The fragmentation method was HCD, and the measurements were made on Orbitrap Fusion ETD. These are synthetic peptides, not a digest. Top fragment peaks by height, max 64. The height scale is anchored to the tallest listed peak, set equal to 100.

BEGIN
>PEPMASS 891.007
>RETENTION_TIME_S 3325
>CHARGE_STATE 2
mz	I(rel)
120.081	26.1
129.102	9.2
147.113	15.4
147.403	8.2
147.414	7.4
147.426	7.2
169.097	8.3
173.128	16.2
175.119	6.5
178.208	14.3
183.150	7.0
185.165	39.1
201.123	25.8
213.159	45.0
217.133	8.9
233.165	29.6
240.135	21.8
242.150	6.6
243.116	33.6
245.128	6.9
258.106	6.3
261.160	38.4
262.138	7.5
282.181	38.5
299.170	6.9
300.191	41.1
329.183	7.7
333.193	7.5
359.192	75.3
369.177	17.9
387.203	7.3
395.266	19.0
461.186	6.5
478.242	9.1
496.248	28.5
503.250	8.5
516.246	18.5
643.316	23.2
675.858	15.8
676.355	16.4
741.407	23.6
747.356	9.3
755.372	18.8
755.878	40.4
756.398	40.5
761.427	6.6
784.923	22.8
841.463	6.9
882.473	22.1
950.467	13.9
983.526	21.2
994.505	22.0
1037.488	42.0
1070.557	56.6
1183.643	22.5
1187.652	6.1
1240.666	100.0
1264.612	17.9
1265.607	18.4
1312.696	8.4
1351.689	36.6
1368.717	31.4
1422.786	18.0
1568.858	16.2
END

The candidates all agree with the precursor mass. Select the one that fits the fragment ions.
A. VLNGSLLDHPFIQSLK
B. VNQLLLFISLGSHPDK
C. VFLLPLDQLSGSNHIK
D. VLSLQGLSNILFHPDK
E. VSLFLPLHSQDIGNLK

Answer: D
How many b and y ions does each candidate match? 6 for A, 6 for B, 5 for C, 16 for D and 6 for E.

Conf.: 90%
Ion assignments:
- 147.11: y1 +K
- 262.14: y2 +D
- 359.19: y3 +P
- 496.25: y4 +H
- 643.32: y5 +F
- 756.40: y6 +L
- 983.53: y8 +NI
- 1070.56: y9 +S
- 1183.64: y10 +L
- 1240.67: y11 +G
- 1368.72: y12 +Q
- 741.41: y13^2 +L
- 784.92: y14^2 +S
- 841.46: y15^2 +L
- 213.16: b2 +VL
- 300.19: b3 +S
- 129.10: y1-18
- 478.24: y4-18
- 1351.69: y12-17
- 675.86: y12-18^2
- 676.36: y12-17^2
- 282.18: b3-18
- 395.27: b4-18
- 185.17: a2
- 882.47: precursor-17^2
- 173.13: int. LS-28
- 201.12: int. LS
- 233.17: int. LF-28
- 242.15: int. LQ
- 261.16: int. LF
- 299.17: int. LQG
- 329.18: int. SLQ
- 120.08: F immonium